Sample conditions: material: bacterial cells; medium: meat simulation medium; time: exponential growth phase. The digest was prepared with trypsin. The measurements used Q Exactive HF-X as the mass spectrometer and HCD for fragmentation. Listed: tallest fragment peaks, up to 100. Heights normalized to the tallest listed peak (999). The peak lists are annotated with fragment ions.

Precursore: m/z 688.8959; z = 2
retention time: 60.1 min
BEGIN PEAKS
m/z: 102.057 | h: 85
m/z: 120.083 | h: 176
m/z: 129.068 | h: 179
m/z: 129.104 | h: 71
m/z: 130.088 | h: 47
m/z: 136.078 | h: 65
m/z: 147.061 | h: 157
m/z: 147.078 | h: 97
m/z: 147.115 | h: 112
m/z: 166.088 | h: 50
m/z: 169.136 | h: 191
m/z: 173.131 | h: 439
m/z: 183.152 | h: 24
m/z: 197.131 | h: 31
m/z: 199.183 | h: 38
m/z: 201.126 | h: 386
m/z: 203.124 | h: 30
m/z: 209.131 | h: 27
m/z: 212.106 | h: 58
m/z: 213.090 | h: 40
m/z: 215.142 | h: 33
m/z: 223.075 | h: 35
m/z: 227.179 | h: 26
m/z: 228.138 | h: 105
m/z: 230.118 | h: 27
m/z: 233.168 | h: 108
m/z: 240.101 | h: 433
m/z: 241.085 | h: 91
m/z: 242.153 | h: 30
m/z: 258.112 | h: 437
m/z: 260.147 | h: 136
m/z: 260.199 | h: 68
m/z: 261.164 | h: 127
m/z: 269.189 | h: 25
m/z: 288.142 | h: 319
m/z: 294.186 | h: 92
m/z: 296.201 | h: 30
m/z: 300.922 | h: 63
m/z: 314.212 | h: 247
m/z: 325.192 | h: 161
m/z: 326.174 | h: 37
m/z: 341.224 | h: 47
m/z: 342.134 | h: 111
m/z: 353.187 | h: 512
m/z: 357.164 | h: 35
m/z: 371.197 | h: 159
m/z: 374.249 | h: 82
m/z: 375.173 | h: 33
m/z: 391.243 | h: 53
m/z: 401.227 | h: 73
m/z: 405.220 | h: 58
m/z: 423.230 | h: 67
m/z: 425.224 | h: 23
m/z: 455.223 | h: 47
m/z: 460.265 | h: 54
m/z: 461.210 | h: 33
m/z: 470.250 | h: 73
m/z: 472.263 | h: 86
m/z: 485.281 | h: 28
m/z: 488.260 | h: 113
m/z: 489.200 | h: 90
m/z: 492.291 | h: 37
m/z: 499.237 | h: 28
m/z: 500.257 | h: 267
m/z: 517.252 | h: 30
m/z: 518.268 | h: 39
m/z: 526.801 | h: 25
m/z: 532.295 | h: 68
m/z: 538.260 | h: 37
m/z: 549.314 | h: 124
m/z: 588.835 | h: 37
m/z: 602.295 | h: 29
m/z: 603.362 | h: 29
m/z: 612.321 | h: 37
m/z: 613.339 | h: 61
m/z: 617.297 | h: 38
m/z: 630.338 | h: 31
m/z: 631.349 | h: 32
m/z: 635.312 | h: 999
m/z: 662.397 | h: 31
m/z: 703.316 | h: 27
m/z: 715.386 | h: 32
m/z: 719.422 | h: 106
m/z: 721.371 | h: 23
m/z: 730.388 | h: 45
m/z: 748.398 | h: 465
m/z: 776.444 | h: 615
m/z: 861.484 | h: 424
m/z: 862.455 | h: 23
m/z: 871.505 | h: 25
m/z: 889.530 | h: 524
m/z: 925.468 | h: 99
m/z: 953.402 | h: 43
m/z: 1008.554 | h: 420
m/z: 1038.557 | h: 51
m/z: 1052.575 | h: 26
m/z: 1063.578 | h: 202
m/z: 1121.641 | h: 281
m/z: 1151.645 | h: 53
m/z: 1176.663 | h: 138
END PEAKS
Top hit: unidentified